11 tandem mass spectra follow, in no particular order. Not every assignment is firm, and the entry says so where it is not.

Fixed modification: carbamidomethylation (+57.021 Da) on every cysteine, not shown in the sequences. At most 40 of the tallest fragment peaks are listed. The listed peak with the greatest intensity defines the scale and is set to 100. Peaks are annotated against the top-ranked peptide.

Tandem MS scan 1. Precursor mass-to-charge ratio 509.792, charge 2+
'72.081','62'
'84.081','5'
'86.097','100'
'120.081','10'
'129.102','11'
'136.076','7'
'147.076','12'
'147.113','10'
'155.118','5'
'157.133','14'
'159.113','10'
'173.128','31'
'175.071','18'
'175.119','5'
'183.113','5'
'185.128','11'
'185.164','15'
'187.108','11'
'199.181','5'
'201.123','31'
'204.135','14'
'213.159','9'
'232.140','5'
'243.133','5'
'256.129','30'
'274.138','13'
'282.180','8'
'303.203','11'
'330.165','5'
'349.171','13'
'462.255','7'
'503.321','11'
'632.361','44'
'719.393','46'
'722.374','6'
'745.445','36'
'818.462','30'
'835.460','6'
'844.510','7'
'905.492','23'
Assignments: y1 +K 147.11, y2 +G 204.14, y3 +V 303.20, y5 +SI 503.32, y6 +E 632.36, y7 +L 745.45, y8 +V 844.51, b2 +SS 175.07, b3 +V 274.14, y1-H2O 129.10, y2-NH3 187.11, b3-H2O 256.13, a2 147.08, SI-CO internal 173.13, SI-H2O internal 183.11, VL-CO internal 185.16, SI internal 201.12, VL internal 213.16, LE internal 243.13, LES internal 330.17, Imm-V 72.08, Imm-K-NH3 84.08, Imm-L/I 86.10
Best hit: SSVLESIVGK, probability 90%
PTMs: none
Monoisotopic mass: 1017.5706 Da
Stretches of unproven order: S6-I7

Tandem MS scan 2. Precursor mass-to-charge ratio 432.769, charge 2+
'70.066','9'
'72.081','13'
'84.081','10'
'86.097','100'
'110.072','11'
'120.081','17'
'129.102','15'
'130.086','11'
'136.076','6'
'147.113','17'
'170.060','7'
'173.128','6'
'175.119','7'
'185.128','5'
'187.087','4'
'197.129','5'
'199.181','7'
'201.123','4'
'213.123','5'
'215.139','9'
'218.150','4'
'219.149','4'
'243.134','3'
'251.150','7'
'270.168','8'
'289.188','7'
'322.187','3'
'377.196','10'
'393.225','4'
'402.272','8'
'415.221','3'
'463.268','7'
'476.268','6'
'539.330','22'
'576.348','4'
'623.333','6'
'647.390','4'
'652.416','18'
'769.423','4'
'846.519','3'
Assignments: y1 +K 147.11, y2 +A 218.15, y3 +A 289.19, y4 +L 402.27, y5 +H 539.33, y5 2+ 270.17, y6 +I 652.42, b2 +(fo)-AL 213.12, b4 +IH 463.27, b5 +L 576.35, b6 +A 647.39, y1-H2O 129.10, y1-NH3 130.09, y2-NH3 201.12, a2 185.13, IH internal 251.15, HLA internal 322.19, HLAA internal 393.23, Imm-K-NH3 84.08, Imm-L/I 86.10, Imm-H 110.07
Best hit: (fo)-ALIHLAAK, probability 85%
PTMs: formylation on the N-terminus
Monoisotopic mass: 863.5229 Da
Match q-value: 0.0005
Stretches of unproven order: A1-L2

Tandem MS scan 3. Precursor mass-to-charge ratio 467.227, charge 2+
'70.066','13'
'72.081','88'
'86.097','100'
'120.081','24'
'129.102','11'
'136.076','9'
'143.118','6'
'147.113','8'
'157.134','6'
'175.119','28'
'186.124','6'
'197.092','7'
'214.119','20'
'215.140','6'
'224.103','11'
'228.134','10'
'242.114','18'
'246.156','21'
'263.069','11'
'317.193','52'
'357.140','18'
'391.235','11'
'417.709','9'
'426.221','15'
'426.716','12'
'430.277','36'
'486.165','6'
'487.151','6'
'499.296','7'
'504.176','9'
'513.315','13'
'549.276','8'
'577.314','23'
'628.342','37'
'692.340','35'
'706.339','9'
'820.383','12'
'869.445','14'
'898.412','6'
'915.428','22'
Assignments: y1 +R 175.12, y2 +A 246.16, y3 +A 317.19, y4 +I 430.28, y5 +M(ox) 577.31, y6 +D 692.34, b2 +(fo)-NV 242.11, b3 +D 357.14, b4 +M(ox) 504.18, y5-CH4SO 513.32, y6-CH4SO 628.34, b2-H2O 224.10, b4-H2O 486.17, b4-NH3 487.15, a2 214.12, DM(ox) internal 263.07, Imm-V 72.08, Imm-L/I 86.10
Best hit: (fo)-NVDM(ox)IAAR, probability 85%
PTMs: formylation on the N-terminus and oxidation on M4
Monoisotopic mass: 932.4386 Da
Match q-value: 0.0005
Stretches of unproven order: N1-V2

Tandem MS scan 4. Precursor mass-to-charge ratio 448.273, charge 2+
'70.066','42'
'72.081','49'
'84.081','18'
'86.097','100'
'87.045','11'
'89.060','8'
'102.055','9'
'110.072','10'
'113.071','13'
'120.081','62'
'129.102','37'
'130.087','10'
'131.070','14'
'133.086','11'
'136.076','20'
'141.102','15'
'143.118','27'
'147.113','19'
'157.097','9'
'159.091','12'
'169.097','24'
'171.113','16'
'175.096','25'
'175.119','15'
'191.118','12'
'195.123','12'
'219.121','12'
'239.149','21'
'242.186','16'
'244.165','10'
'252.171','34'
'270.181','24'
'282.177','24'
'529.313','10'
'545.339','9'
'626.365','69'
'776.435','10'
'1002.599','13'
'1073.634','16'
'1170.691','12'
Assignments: y1 +K 147.11, y4 +PVW 529.31, y5 +P 626.37, b1 +(fo)-K 157.10, b2 +L 270.18, y1-NH3 130.09, b2-H2O 252.17, b5-H2O 545.34, a1 129.10, a2 242.19, Imm-P 70.07, Imm-V 72.08, Imm-K-NH3 84.08, Imm-L/I 86.10, Imm-W 159.09
Best hit: (fo)-KLPPVWK, probability 80% / K(fo)LPPVWK, probability 5%
The fragments leave the site open.

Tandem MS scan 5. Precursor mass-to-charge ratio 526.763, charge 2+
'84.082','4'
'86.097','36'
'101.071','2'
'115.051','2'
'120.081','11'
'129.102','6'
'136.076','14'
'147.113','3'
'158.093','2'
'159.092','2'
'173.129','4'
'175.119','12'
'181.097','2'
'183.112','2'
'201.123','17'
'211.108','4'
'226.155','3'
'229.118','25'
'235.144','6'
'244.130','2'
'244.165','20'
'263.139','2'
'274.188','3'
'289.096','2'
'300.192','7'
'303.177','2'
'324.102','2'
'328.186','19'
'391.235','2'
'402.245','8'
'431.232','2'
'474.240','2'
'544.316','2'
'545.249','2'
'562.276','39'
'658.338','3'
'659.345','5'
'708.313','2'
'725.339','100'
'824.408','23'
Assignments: y1 +R 175.12, y2 +V 274.19, y3 +Q 402.25, y4 +C 562.28, y5 +Y 725.34, y6 +V 824.41, b2 +(fo)-SI 229.12, b3 +V 328.19, y1-NH3 158.09, y4-NH3 545.25, y5-NH3 708.31, b2-H2O 211.11, a2 201.12, a3 300.19, VY-CO internal 235.14, VY internal 263.14, CQ internal 289.10, YC internal 324.10, Imm-L/I 86.10, Imm-Q 101.07, Imm-Y 136.08
Best hit: (fo)-SIVYCQVR, probability 85% / S(fo)IVYCQVR, probability 5%
The fragments leave the site open.
PTMs: formylation on the N-terminus
Monoisotopic mass: 1051.5121 Da
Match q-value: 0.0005
Stretches of unproven order: S1-I2

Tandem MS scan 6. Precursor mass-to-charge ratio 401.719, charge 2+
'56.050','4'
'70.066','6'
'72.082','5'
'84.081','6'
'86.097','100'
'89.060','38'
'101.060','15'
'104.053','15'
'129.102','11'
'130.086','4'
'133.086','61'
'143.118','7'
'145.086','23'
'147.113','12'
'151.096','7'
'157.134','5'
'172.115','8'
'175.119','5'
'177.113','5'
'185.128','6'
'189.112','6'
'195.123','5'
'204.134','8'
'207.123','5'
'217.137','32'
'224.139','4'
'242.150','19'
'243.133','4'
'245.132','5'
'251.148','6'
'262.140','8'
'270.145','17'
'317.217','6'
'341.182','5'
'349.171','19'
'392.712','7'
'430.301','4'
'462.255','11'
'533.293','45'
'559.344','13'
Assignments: y1 +K 147.11, y2 +D 262.14, y3 +S 349.17, y4 +L 462.26, y5 +A 533.29, b3 +(fo)-AGI 270.15, b4 +A 341.18, y1-H2O 129.10, y1-NH3 130.09, a3 242.15, parent-H2O 2+ 392.71, IA-CO internal 157.13, IA internal 185.13, Imm-K-NH3 84.08, Imm-L/I 86.10
Best hit: (fo)-AGIALSDK, probability 85%
PTMs: formylation on the N-terminus
Monoisotopic mass: 801.4232 Da
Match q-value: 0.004
Stretches of unproven order: A1-I3

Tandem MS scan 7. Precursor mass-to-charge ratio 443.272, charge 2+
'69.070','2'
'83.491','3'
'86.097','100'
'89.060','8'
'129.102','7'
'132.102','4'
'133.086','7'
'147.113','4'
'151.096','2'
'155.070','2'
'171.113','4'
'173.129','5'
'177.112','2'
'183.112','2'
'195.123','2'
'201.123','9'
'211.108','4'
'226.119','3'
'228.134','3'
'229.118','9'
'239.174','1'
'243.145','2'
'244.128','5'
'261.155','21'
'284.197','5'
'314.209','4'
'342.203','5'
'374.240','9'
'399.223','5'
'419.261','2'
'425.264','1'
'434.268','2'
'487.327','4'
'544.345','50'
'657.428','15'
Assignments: y1 +K 147.11, y2 +N 261.16, y3 +I 374.24, y4 +L 487.33, y5 +G 544.35, y6 +I 657.43, b2 +(fo)-SL 229.12, b3 +I 342.20, b4 +G 399.22, y1-H2O 129.10, y2-H2O 243.15, y2-NH3 244.13, b2-H2O 211.11, a2 201.12, a3 314.21, parent-H2O 2+ 434.27, IG internal 171.11, IN internal 228.13, LIG internal 284.20, Imm-L/I 86.10
Best hit: (fo)-SLIGLINK, probability 85%
PTMs: formylation on the N-terminus
Monoisotopic mass: 884.5331 Da
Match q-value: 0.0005
Organism: Arabidopsis thaliana
Stretches of unproven order: S1-L2

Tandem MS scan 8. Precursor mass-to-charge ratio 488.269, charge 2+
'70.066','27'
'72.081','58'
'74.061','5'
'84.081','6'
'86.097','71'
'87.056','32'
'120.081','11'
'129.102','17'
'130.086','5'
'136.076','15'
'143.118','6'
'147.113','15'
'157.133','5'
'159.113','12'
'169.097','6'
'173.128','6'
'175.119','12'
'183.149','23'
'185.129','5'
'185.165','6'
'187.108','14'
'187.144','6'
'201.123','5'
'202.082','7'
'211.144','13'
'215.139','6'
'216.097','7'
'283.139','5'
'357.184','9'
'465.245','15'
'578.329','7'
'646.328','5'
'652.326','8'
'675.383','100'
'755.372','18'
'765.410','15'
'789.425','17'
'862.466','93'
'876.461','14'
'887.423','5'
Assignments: y1 +R 175.12, y3 +FE(me) 465.25, y4 +L 578.33, y5 +P 675.38, y6 +N 789.43, y7 +S 876.46, b2 +VS 187.11, b2-H2O 169.10, b3-H2O 283.14, a2 159.11, PL-CO internal 183.15, SN internal 202.08, PL internal 211.14, Imm-P 70.07, Imm-V 72.08, Imm-L/I 86.10, Imm-N 87.06, Imm-F 120.08
Best hit: VSNPLFE(me)R, probability 90%
PTMs: methylation on E7
Monoisotopic mass: 974.5185 Da
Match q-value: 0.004
Stretches of unproven order: F6-E7

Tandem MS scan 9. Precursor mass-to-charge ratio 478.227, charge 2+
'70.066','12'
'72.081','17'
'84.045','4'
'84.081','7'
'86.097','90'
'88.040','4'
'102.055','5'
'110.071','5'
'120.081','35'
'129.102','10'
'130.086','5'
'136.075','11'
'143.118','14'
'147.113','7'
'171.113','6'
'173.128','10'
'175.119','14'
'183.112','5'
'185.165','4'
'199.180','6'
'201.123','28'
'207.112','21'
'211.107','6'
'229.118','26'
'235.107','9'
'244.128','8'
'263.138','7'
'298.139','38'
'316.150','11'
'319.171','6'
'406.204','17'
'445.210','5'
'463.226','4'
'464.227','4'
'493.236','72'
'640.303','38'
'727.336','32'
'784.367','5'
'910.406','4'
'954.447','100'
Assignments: y1 +R 175.12, y3 +SG 319.17, y4 +S 406.20, y5 +S 493.24, y6 +F 640.30, y7 +S 727.34, b2 +(fo)-SI 229.12, b3 +S 316.15, b2-H2O 211.11, b3-H2O 298.14, b4-H2O 445.21, a1 88.04, a2 201.12, SF-CO internal 207.11, SF internal 235.11, Imm-L/I 86.10, Imm-F 120.08
Best hit: (fo)-SISFSSSGR, probability 85%
PTMs: formylation on the N-terminus
Monoisotopic mass: 954.4407 Da
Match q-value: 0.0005
Stretches of unproven order: S1-I2, S7-G8

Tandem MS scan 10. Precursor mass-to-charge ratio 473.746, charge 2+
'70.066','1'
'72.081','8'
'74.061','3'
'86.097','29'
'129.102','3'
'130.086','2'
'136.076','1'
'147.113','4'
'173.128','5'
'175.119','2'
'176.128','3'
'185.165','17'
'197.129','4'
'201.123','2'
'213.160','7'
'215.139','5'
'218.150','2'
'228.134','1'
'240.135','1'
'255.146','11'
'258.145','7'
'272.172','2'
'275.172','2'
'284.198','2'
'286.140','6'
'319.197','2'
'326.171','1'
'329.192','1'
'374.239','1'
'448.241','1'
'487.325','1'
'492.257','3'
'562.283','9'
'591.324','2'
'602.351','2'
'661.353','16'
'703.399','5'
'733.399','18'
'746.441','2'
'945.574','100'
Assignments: y1 +K 147.11, y2 +A 218.15, y3 +T 319.20, y4 +E 448.24, y5 +N 562.28, y6 +V 661.35, b3 +(fo)-SGL 286.14, y1-H2O 129.10, y1-NH3 130.09, y2-NH3 201.12, a3 258.15, Imm-V 72.08, Imm-T 74.06, Imm-L/I 86.10
Best hit: (fo)-SGLVNETAK, probability 75% / S(fo)GLVNETAK, probability 10%
The fragments leave the site open.

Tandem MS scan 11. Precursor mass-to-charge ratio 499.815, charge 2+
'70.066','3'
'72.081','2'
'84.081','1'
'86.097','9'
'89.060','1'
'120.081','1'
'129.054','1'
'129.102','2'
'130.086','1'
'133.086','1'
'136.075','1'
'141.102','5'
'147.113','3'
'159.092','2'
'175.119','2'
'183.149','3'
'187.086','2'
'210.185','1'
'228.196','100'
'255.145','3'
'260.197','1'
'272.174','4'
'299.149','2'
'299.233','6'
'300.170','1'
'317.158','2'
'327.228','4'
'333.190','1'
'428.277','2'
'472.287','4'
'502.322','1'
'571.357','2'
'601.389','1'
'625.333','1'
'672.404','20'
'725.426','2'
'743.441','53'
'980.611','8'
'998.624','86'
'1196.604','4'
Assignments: y1 +R 175.12, y2 +P 272.17, y4 +SL 472.29, y6 +SL 672.40, b2 +R(me)R 327.23, y2-NH3 255.15, a2 299.23, parent 998.62, Imm-P 70.07, Imm-L/I 86.10
Best hit: R(me)RSLSLPR, probability 35% / RR(me)SLSLPR, probability 35%
The fragments leave the site open.

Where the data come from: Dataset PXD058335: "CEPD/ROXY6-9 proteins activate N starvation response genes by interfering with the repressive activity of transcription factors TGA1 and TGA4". The biological source of the sample is Arabidopsis thaliana. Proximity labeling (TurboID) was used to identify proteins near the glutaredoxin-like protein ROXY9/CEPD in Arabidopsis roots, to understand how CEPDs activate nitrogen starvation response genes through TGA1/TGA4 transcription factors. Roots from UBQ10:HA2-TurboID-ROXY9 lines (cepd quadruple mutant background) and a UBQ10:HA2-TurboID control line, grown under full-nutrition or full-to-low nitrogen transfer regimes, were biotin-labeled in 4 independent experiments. Protein digestion was performed with trypsin. Measurements were performed with Q Exactive HF as the instrument. Processing: isotope clusters collapsed and converted to charge 1; other peaks left as measured.